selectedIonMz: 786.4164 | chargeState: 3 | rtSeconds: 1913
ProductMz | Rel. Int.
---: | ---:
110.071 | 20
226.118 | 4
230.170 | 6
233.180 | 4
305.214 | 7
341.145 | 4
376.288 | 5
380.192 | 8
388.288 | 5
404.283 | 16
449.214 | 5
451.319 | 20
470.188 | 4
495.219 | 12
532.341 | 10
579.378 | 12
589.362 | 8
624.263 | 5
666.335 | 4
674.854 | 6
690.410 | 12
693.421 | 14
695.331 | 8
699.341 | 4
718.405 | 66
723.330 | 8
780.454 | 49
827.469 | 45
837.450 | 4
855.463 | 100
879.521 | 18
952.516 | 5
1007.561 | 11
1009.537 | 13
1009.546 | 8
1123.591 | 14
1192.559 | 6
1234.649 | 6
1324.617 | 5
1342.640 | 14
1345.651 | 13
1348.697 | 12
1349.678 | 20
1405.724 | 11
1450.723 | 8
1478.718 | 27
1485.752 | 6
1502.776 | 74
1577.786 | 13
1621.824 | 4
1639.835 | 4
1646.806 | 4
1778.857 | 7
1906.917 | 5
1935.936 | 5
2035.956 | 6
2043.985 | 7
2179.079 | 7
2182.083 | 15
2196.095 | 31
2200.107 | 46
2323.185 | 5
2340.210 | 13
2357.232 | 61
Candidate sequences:
1) (tmtpro)-VQGEHPGPQDEVSNQK(tmtpro) 0.99
Modifications: a TMTpro tag on the N-terminus and a TMTpro tag on K16
Calculated monoisotopic mass: 2356.2268 Da
Mass error: +0.2 ppm
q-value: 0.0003
Neutral mass: 2356.227 Da
Ion assignments: {"b5": 855.463, "y11": 1502.776, "b4": 718.405, "p": 2357.232, "y4": 780.454, "a5": 827.469, "b11": 1478.718, "immonium H": 110.071, "b10": 1349.678, "y1": 451.319, "y5": 879.521, "b1": 404.283, "y3": 693.421, "y7": 1123.591, "b7": 1009.537, "b12": 1577.786, "int(PGPQD)": 495.219, "a4": 690.410, "y2": 579.378, "y9": 1348.697, "y10": 1405.724, "b2": 532.341, "int(PGPQ)": 380.192, "a11": 1450.723, "b3": 589.362, "cleaved tag": 305.214, "b14": 1778.857, "y11-NH3": 1485.752, "b9": 1234.649, "y9 2+": 674.854, "int(PGPQDE)": 624.263, "b15": 1906.917, "b6": 952.516, "a1": 376.288, "y15-H2O": 1935.936, "b10-H2O 2+": 666.335, "b13-H2O": 1646.806, "y12-H2O": 1621.824, "int(PQD)": 341.145, "int(PQDE)": 470.188, "int(PQ)": 226.118, "b5-H2O": 837.450, "y12": 1639.835}

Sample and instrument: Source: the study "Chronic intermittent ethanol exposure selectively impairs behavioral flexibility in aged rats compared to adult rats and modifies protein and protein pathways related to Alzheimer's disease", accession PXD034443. Origin (species): Rattus norvegicus. Recorded for this sample: material: hippocampus; time: aged (70 weeks old at start); tmt mix: ethanol gavage and water gavage rats; fraction: 15. The digesting enzyme was trypsin. Data were collected on Q Exactive HF.